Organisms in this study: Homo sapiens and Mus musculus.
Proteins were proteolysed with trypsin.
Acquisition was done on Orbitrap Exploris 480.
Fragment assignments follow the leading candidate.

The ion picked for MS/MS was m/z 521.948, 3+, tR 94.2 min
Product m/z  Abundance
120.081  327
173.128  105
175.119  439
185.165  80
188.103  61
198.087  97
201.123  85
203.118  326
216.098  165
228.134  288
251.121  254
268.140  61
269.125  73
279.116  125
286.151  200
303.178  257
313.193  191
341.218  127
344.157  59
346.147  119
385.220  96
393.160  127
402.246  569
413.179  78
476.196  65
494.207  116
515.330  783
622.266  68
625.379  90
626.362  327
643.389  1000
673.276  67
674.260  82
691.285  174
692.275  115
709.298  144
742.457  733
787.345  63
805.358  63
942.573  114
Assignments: 120.081: immonium F; 173.128: internal SI-28; 175.119: y1; 188.103: internal NT-28; 198.087: internal NT-18; 201.123: internal SI; 216.098: internal NT; 228.134: internal VQ; 251.121: a2; 279.116: b2; 286.151: y2-17; 303.178: y2; 341.218: internal IVQ; 344.157: internal NTQ; 385.220: y3-17; 393.160: b3; 402.246: y3; 476.196: b4-18; 494.207: b4; 515.330: y4; 622.266: b5; 626.362: y5-17; 643.389: y5; 691.285: b6-18; 692.275: b6-17; 709.298: b6; 742.457: y6; 805.358: b7-17; 942.573: y8
ID: FMNTQSIVQLVQR, probability 0.99
Monoisotopic mass: 1562.8239 Da
Intensity explained: 85%
Measured neutral mass: 1562.822 Da
Peptide ends: one end was not made by the enzyme